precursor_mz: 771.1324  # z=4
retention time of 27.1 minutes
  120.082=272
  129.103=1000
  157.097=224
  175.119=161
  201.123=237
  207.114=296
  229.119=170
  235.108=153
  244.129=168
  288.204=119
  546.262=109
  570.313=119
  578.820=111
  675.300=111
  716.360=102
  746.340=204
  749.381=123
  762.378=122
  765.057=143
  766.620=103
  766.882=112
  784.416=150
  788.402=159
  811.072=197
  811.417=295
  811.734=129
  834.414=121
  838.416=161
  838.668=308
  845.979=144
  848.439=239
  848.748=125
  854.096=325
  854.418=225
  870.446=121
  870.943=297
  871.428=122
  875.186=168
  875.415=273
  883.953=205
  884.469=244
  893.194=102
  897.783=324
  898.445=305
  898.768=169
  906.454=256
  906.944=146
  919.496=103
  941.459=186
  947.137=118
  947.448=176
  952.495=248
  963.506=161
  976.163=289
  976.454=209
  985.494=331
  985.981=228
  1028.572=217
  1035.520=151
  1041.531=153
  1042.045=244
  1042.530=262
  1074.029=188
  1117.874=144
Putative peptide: GVSFMENAVGWHGAAPNAEQGQQGLKELR (99%)
Elemental formula: C133H205N41O42S; Monoisotopic mass: 3080.4887 Da; Error: +3.8 ppm; Backbone bonds with an ion: 14 of 28; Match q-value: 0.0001; Protein: 1-deoxy-D-xylulose-5-phosphate synthase (DEACI_0331, A0A8S0WKY8); Location: 243-271; Protein's organism: Acididesulfobacillus acetoxydans; Order not fixed by the main ion series: G1-V2, N7-A8, G10-W11, G13-A15, P16-E19, G21-E27
Fragment matches: 129.103 is a2 | 854.096 is y24+++ | 897.783 is y25+++ | 811.417 is y15-NH3++ | 120.082 is immonium F | 952.495 is y18++ | 157.097 is b2 | 1028.572 is y9 | 883.953 is y17++ | 811.072 is y23+++ | 1074.029 is y20++ | 244.129 is b3 | 175.119 is y1 | 784.416 is y14++ | 749.381 is y21+++ | 570.313 is y10-NH3++ | 288.204 is y2 | 766.882 is prec-NH3++++ | 578.820 is y10++ | 766.620 is prec-H2O++++ | 716.360 is y20+++

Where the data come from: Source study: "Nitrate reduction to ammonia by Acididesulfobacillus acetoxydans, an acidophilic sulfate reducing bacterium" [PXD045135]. Sample source (organism): Acididesulfobacillus acetoxydans. Recorded for this sample: strain: DSM 29876; material: cells; medium: anoxic basal medium with glycerol and yeast extract; time: mid-exponential phase; treatment: nitrate as electron acceptor (20 mM nitrate). The proteins underwent trypsin digestion. Measured on Orbitrap Exploris 480 (HCD).